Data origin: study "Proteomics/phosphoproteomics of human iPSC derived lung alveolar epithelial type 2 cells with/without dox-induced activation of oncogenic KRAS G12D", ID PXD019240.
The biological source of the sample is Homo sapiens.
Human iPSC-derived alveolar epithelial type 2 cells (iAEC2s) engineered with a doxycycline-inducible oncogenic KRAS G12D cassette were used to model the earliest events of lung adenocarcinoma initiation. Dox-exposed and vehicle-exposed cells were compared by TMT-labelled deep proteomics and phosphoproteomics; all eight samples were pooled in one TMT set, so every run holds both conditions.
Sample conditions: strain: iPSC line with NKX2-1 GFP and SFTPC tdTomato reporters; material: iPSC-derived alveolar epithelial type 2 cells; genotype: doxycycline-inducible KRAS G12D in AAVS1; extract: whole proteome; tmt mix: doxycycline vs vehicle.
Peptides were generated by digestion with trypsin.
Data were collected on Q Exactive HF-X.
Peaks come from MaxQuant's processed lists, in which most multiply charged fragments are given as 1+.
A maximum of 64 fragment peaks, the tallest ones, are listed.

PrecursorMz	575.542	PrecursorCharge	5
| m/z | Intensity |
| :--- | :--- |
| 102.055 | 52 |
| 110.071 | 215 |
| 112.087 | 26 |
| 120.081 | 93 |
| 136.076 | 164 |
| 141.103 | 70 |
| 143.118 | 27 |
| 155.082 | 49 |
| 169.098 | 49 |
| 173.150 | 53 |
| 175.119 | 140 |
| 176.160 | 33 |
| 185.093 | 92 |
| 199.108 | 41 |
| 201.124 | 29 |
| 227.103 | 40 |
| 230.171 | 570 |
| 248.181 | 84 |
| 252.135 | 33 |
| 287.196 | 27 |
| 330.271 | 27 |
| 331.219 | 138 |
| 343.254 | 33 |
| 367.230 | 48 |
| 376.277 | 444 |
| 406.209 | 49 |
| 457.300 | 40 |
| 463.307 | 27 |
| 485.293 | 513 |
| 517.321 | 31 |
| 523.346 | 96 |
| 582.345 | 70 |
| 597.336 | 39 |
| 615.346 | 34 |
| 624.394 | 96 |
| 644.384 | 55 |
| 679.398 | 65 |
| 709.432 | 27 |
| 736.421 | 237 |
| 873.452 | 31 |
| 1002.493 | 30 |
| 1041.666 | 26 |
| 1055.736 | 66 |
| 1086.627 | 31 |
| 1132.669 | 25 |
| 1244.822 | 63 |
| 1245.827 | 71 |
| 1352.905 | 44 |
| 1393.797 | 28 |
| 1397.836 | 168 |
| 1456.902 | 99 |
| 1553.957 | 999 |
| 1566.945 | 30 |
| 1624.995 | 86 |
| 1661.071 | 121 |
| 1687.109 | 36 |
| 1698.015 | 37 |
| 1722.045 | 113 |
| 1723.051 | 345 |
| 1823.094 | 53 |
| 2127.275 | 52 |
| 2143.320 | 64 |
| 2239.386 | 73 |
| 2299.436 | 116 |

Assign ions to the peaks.
| m/z | ion |
|---|---|
| 175.119 | y(1) |
| 1244.822 | y(7) |
| 1456.902 | y(9) |
| 1553.957 | y(10) |
| 1624.995 | y(11) |
| 1722.045 | y(12) |
| 1823.094 | y(13) |
| 331.219 | b(1) |
| 485.293 | b(3) |
| 582.345 | b(4) |
| 679.398 | b(5) |
| 736.421 | b(6) |
| 457.300 | a(3) |
| 252.135 | internal PGP |
| 406.209 | internal PGPPG |
| 112.087 | immonium R-NH3 |
| 230.171 | whole tag |
| 1245.827 | y(7) M+1 |

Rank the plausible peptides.
[+229.1629]-TPGPPGLTTTPAPPDK[+229.1629]LGGK[+229.1629]QR (very strong)

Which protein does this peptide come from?
Retinoic acid-induced protein 1 (RAI1, Q7Z5J4), residues 1068 to 1089.

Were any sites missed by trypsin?
2; cleavage was missed after K16 and K20.

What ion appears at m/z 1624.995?
Identity of m/z 1624.995: y(11) - the last 11 residues (APPDKLGGKQR), charge 1+.

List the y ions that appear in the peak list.
y1, y7, y9, y10, y11, y12 and y13.